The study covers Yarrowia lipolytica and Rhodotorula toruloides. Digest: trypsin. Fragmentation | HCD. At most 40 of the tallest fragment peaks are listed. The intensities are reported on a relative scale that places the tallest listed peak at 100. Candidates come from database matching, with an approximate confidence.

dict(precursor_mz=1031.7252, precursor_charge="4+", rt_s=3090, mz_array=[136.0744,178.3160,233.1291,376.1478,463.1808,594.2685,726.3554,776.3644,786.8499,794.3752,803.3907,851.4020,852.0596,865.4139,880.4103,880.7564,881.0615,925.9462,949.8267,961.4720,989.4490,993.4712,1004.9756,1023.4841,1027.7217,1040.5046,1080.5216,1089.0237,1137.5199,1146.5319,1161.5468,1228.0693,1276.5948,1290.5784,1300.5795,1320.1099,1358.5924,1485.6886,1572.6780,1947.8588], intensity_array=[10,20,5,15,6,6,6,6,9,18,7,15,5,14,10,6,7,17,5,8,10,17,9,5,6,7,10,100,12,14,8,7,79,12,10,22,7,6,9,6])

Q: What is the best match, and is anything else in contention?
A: AQHEQTVAQSGYGQSPYDPASAPVQHVETAGEGEEDVVR
Certainty: 0.99

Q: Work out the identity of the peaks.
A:
mz,ion
1089.02,y21++
1276.59,y24++
1320.11,y25++
794.38,b7
993.47,b9
925.95,y17++
376.15,internal PYD
851.40,y24+++
1146.53,y22++
865.41,b8
1137.52,b11
1290.58,y12
989.45,y9
880.41,y25+++
1080.52,b10
136.07,imm Y
1300.58,b12
1004.98,y19++
1572.68,b15
786.85,b15++
961.47,y18++
1161.55,y11
1228.07,y23++
1040.50,y20++
803.39,y7
594.27,b5
776.36,b7-H2O
1485.69,b14
463.18,internal SPYD
726.36,y21+++
1947.86,b18

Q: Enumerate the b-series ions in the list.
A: b5, b7, b8, b9, b10, b11, b12, b14, b15 and b18.

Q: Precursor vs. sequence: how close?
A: The expected m/z is 1031.7271, making the error -1.8 ppm.

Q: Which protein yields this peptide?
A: BY PROTMAP: gi|472588406|gb|EMS25878.1| cell wall integrity signaling protein [Rhodosporidium toruloides NP11] gi|647396197|emb|CDR38221.1| RHTO0S03e06150g1_1 [Rhodosporidium toruloides] (FGENESH: predicted gene_1.615, A0A0K3C523, Rhodotorula toruloides), residues 429 to 467; number of other genes with the same peptide: 1.

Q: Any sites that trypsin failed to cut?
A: None.